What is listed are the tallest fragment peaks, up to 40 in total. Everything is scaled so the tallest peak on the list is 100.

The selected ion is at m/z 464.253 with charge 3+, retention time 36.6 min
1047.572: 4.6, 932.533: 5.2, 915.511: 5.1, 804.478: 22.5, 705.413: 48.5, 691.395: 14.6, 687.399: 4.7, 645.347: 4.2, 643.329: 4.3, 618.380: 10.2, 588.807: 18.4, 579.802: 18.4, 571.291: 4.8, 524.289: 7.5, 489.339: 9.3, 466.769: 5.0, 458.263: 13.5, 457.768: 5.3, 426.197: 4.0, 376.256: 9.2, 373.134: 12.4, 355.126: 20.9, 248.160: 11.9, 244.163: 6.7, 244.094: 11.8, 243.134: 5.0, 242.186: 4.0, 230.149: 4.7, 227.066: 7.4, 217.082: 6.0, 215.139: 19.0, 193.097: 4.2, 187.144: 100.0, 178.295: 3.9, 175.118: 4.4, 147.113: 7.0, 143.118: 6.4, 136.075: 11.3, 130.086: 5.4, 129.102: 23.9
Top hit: TLEDQVSELKTK
Probability correct: 99%
Formula: C59H103N15O23; Intensity explained: 85%; Bonds covered: 11 of 11; Protein: Myosin-1 (Myh1, Q5SX40); Residues: 1258-1269; Taxon: Mus musculus; Order not fixed by the main ion series: none
Labelled peaks:
* 129.102 = y1-H2O
* 130.086 = y1-NH3
* 147.113 = y1
* 187.144 = a2
* 215.139 = b2
* 217.082 = internal-SE
* 230.149 = y2-H2O
* 242.186 = internal-LK
* 243.134 = internal-LE
* 244.094 = internal-DQ
* 248.160 = y2
* 355.126 = internal-EDQ-H2O
* 373.134 = internal-EDQ
* 376.256 = y3
* 457.768 = y8-H2O++
* 458.263 = y8-NH3++
* 466.769 = y8++
* 489.339 = y4
* 524.289 = y9++
* 579.802 = y10-H2O++
* 588.807 = y10++
* 618.380 = y5
* 645.347 = y11++
* 687.399 = y6-H2O
* 705.413 = y6
* 804.478 = y7
* 915.511 = y8-NH3
* 932.533 = y8
* 1047.572 = y9

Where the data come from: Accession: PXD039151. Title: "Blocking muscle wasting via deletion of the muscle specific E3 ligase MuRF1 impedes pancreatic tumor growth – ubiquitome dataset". This sample is of Mus musculus origin. The sample: material: tibialis anterior muscle (pooled); extract: diGly (K-ε-GG) ubiquitin remnant peptide enrichment. The enzyme used for digestion was trypsin. These are HCD spectra acquired on Orbitrap Fusion Lumos.